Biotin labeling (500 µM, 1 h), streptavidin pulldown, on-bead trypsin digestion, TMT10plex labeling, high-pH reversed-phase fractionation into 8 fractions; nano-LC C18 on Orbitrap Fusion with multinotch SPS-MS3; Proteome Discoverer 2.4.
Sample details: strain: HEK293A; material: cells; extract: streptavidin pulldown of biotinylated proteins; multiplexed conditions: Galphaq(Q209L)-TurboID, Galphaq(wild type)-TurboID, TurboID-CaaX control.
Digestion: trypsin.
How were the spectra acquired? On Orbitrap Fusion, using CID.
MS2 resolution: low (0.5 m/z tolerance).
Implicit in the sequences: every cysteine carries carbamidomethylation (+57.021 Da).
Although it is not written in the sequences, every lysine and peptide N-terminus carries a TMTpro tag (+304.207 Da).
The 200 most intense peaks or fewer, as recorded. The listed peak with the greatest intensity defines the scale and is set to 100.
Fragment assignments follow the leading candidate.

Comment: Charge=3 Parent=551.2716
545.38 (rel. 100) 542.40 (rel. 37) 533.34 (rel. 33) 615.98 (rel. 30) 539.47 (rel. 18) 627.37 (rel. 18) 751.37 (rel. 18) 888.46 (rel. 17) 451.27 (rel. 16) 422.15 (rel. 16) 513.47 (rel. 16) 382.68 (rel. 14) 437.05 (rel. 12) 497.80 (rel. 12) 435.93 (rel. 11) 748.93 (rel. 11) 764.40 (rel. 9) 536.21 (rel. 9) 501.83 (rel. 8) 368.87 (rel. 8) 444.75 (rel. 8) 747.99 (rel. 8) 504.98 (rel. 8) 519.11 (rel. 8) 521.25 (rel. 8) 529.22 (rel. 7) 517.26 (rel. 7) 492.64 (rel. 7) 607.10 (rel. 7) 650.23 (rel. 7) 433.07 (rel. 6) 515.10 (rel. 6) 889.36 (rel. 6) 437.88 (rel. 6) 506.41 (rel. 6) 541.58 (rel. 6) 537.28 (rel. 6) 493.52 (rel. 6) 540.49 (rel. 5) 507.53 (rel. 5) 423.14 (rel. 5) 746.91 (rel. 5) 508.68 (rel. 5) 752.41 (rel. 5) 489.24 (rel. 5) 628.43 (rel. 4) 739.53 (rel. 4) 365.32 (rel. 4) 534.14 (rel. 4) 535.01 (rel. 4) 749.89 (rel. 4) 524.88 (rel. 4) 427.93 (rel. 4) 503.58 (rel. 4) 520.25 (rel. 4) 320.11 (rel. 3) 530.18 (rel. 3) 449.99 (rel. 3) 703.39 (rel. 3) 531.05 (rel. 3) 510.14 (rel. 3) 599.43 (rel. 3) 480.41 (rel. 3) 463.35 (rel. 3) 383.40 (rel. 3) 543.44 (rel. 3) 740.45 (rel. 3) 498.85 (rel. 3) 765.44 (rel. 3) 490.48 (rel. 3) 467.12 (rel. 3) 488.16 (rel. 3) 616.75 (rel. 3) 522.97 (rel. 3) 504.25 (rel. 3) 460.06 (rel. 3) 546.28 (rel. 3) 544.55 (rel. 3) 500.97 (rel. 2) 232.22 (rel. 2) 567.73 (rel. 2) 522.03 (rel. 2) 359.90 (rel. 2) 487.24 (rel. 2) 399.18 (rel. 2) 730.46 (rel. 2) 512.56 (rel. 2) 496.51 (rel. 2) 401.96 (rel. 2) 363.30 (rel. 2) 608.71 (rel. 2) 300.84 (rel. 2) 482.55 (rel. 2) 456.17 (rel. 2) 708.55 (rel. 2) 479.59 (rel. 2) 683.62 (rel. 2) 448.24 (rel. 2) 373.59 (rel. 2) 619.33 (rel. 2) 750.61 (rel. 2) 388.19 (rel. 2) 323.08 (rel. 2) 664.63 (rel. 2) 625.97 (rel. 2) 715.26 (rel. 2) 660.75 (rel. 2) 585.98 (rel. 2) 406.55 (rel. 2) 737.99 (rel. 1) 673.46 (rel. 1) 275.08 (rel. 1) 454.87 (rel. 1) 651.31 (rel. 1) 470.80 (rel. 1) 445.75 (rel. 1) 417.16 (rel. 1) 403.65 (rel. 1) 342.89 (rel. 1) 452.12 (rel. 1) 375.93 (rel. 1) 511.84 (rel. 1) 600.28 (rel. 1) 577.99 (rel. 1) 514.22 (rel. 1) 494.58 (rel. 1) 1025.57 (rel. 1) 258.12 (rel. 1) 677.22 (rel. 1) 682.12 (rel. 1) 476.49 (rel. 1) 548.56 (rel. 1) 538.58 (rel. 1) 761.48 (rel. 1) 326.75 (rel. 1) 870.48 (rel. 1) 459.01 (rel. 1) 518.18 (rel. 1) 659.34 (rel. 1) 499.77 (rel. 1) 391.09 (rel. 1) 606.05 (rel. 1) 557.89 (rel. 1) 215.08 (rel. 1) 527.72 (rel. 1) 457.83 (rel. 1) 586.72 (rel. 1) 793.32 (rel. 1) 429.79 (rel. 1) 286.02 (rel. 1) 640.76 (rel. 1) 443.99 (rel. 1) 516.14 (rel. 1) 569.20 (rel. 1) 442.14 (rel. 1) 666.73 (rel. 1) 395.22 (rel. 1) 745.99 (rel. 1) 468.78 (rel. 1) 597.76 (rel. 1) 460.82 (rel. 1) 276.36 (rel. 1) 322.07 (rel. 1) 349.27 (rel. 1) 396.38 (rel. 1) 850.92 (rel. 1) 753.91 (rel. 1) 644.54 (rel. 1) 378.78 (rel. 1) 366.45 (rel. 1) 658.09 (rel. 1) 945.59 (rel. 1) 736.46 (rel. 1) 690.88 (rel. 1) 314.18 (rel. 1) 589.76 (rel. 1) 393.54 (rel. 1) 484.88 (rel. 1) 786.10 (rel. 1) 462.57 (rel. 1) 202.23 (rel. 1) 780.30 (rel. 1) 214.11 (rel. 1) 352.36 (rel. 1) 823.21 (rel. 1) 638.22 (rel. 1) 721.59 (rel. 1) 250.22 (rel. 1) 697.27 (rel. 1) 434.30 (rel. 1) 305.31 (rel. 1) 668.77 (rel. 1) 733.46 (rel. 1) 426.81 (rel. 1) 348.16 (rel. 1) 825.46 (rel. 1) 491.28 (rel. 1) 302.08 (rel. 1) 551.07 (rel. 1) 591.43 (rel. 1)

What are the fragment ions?
422.15: y3
751.37: y6
888.46: y7
444.75: y7^2
513.47: y8^2
627.37: b4
764.40: b5
382.68: b5^2
451.27: b6^2
501.83: b7^2
615.98: b9^2
435.93: y7-H2O^2
545.38: precursor-H2O^3
423.14: y3 M+1
628.43: b4 M+1
752.41: y6 M+1
765.44: b5 M+1
889.36: y7 M+1

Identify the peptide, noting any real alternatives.
GAGHHHTLDSCR 99%

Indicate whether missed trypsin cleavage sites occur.
No missed sites.

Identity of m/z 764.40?
At m/z 764.40 the ion is b5, which denotes the first 5 residues (GAGHH), charge 1+.

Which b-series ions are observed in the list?
b4, b5, b6, b7 and b9.